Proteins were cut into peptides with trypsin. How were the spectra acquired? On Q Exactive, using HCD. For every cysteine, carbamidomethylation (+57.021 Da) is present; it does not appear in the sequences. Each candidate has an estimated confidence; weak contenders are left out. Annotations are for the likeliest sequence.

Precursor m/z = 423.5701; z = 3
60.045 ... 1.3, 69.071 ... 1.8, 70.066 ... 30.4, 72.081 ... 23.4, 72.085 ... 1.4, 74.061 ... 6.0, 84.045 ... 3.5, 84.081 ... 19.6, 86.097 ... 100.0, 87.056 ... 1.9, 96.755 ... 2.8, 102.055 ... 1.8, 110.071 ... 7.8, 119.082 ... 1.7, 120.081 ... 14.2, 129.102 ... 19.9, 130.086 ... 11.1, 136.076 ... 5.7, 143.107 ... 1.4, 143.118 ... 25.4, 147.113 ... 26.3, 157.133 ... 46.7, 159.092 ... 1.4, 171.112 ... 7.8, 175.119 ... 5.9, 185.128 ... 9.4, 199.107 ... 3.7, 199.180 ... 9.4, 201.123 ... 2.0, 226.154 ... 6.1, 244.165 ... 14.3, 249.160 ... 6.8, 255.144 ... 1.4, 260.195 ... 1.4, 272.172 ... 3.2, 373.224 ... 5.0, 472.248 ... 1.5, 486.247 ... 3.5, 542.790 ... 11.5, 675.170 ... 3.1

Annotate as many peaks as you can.
imm P at 70.066; y1^2+ at 74.061; imm K-NH3 at 84.081; imm L/I at 86.097; imm N at 87.056; y1-H2O at 129.102; y1-NH3 at 130.086; y1 at 147.113; a2 at 157.133; b2 at 185.128; y2-H2O at 226.154; y2 at 244.165; y4 at 472.248; y8^2+ at 486.247; y9^2+ at 542.790

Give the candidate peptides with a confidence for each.
AILIDRDNNPK [99%]

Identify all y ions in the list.
y1, y2, y4, y8 and y9.

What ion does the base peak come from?
The ion imm L/I gives the peak at m/z 86.097; it corresponds to the immonium ion of leucine or isoleucine.

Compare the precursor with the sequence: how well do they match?
The calculated m/z is 423.5701, so the error is 0.0 ppm.

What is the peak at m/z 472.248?
For m/z 472.248, the assignment is y4: the last 4 residues (NNPK), charge 1+.